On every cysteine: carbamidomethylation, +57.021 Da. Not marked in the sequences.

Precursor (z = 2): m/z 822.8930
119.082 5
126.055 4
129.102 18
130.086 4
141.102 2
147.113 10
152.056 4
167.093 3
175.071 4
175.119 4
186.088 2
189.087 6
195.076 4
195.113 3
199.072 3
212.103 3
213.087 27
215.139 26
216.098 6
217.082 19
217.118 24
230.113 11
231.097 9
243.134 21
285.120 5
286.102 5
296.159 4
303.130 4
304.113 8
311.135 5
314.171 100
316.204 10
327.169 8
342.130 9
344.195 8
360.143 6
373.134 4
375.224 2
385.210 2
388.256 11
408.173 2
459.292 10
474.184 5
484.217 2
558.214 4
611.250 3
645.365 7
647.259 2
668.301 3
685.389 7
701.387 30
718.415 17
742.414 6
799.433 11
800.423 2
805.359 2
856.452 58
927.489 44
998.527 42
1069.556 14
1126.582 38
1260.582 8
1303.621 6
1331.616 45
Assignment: SESSQGAAAGGGPEAGALK
ID confidence: 0.99
Molecular formula: C66H109N21O28 | Error: -2.2 ppm | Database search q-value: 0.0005 | Protein match: Mitogen-activated protein kinase kinase kinase 15 (Map3k15, A2AQW0) | Protein's organism: Mus musculus | Order not shown by the fragments: S1-E2, S4-Q5, P13-E14, G16-L18
Peak assignments:
119.082 5 ?
126.055 4 ?
129.102 18 y1-H2O
130.086 4 y1-NH3
141.102 2 ?
147.113 10 y1
152.056 4 ?
167.093 3 ?
175.071 4 ?
175.119 4 ?
186.088 2 int. AGG
189.087 6 a2
195.076 4 ?
195.113 3 ?
199.072 3 b2-H2O
212.103 3 int. GGP
213.087 27 ?
215.139 26 ?
216.098 6 ?
217.082 19 b2
217.118 24 ?
230.113 11 ?
231.097 9 ?
243.134 21 ?
285.120 5 int. SSQ-H2O
286.102 5 b3-H2O
296.159 4 ?
303.130 4 int. SSQ
304.113 8 b3
311.135 5 ?
314.171 100 ?
316.204 10 ?
327.169 8 ?
342.130 9 ?
344.195 8 ?
360.143 6 ?
373.134 4 b4-H2O
375.224 2 ?
385.210 2 ?
388.256 11 y4
408.173 2 ?
459.292 10 y5
474.184 5 ?
484.217 2 ?
558.214 4 b6-H2O
611.250 3 ?
645.365 7 ?
647.259 2 b7
668.301 3 ?
685.389 7 y7
701.387 30 ?
718.415 17 ?
742.414 6 y8
799.433 11 y9
800.423 2 ?
805.359 2 ?
856.452 58 y10
927.489 44 y11
998.527 42 y12
1069.556 14 y13
1126.582 38 y14
1260.582 8 ?
1303.621 6 ?
1331.616 45 ?

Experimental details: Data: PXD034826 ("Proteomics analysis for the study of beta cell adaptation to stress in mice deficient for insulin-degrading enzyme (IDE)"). The sample was sourced from Mus musculus. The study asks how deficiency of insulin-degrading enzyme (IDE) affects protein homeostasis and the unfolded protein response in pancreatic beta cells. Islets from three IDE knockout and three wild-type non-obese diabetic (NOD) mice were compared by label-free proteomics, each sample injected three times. Protease: trypsin. Note that the instrument was timsTOF. These are deconvoluted peaks, so an ion of higher charge, the precursor included, can appear at its 1+ m/z.